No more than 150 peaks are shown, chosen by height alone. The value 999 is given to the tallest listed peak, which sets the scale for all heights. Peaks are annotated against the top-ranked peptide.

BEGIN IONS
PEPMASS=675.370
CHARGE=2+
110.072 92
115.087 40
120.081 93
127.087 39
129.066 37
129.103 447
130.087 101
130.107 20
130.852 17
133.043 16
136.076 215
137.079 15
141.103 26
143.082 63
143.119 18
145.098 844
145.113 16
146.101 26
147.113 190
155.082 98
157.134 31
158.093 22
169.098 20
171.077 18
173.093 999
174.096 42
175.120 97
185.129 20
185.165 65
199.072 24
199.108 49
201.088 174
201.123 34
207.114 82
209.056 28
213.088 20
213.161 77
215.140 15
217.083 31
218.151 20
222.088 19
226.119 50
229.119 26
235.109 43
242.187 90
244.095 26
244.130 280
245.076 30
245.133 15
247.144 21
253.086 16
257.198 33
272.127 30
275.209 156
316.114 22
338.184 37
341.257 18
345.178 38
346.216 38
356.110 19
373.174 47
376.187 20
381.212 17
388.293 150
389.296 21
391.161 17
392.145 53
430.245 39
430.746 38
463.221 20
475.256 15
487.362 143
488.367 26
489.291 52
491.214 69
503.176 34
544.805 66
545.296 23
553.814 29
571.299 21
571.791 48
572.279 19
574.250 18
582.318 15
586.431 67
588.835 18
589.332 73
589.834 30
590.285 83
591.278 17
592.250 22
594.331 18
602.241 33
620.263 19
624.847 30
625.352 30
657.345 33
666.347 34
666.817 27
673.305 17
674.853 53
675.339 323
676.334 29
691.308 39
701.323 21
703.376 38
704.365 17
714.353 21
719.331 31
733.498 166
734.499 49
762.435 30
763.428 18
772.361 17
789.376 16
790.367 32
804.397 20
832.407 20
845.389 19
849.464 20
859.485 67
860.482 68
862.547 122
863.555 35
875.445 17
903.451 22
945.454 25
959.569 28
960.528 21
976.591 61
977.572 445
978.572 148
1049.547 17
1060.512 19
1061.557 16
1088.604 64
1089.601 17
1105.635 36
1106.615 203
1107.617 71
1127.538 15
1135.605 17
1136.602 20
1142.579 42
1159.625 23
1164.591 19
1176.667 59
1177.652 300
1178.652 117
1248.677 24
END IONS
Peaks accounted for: {"147.113": "y1+", "275.209": "y2+", "388.293": "y3+", "487.362": "y4+", "586.431": "y5+", "733.498": "y6+", "862.547": "y7+", "977.572": "y8+", "489.291": "y8++", "1106.615": "y9+", "553.814": "y9++", "1177.652": "y10+", "589.332": "y10++", "1248.677": "y11+", "624.847": "y11++", "173.093": "b2+", "244.130": "b3+", "373.174": "b4+", "129.103": "y1-H2O+", "130.087": "y1-NH3+", "257.198": "y2-H2O+", "959.569": "y8-H2O+", "1088.604": "y9-H2O+", "544.805": "y9-H2O++", "545.296": "y9-NH3++", "155.082": "b2-H2O+", "226.119": "b3-H2O+", "145.098": "a2+", "345.178": "a4+", "115.087": "int AA-CO", "143.082": "int AA", "185.165": "int VL-CO", "201.088": "int AE", "213.161": "int VL", "217.083": "int EN(deam)-CO", "242.187": "int LK", "245.076": "int EN(deam)", "247.144": "int FV", "272.127": "int AAE", "316.114": "int AEN(deam)", "341.257": "int VLK", "346.216": "int FVV", "376.187": "int EFV", "392.145": "int N(deam)EF", "475.256": "int EFVV", "491.214": "int N(deam)EFV", "120.081": "Imm-F", "130.107": "y1-H2O+ iso1", "146.101": "a2+ iso1", "174.096": "b2+ iso1", "245.133": "b3+ iso1", "389.296": "y3+ iso1", "488.367": "y4+ iso1", "589.834": "y10++ iso1", "625.352": "y11++ iso1", "734.499": "y6+ iso1", "863.555": "y7+ iso1", "978.572": "y8+ iso1", "1089.601": "y9-H2O+ iso1", "1107.617": "y9+ iso1", "1178.652": "y10+ iso1"}
Candidates, best first:
1. TAAEN(deam)EFVVLKK [99%]
PTMs: deamidation on N5 | Elemental formula: C61H100N14O20 | Cleavages seen: 11 of 11 | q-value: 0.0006 | Precursor neutral mass: 1348.725 Da | Order not shown by the fragments: none

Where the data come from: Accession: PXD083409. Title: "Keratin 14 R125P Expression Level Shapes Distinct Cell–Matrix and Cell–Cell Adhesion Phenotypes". Sample origin: Homo sapiens. Experimental condition: material: integrin adhesion complexes from keratinocytes; time: 72 h culture; extract: DTBP-crosslinked integrin adhesion complex isolation, in-gel trypsin digestion. The enzyme used for digestion was trypsin. Instrument: Q Exactive HF.